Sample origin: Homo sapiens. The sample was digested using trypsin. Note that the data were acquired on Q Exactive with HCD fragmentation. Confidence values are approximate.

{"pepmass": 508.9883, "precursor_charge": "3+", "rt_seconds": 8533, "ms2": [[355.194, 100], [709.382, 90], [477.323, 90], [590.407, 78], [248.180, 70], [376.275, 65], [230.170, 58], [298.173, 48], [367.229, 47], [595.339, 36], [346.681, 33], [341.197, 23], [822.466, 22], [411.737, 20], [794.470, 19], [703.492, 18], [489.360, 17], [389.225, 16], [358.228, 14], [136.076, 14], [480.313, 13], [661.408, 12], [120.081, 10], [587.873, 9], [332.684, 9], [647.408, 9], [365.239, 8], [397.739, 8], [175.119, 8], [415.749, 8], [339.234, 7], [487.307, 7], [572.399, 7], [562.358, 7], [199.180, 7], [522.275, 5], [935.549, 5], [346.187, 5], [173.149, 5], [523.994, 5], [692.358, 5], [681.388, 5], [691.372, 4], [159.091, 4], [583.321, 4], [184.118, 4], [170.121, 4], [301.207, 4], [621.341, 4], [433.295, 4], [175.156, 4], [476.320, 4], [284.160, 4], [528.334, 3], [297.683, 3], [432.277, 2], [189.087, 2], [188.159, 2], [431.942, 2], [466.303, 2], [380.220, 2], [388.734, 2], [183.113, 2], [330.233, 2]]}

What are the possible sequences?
{"[TMT6plex]-HLDNLLLTK[TMT6plex]": 0.99}

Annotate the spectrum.
b1++ = 184.118, tag ion = 230.170, b3++ = 298.173, a1 = 339.234, b4-H2O++ = 346.187, b4-NH3++ = 346.681, b4++ = 355.194, b1 = 367.229, y1 = 376.275, b5++ = 411.737, y2 = 477.323, b2 = 480.313, y3-H2O = 572.399, y3 = 590.407, b3 = 595.339, a4 = 681.388, b4-H2O = 691.372, b4-NH3 = 692.358, y4 = 703.492, b4 = 709.382, a5 = 794.470, b5 = 822.466, b6 = 935.549

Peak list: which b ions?
b1, b2, b3, b4, b5 and b6.

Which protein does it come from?
Phosphatidylinositol 3-kinase catalytic subunit type 3 (PIK3C3, Q8NEB9), residues 745 to 753.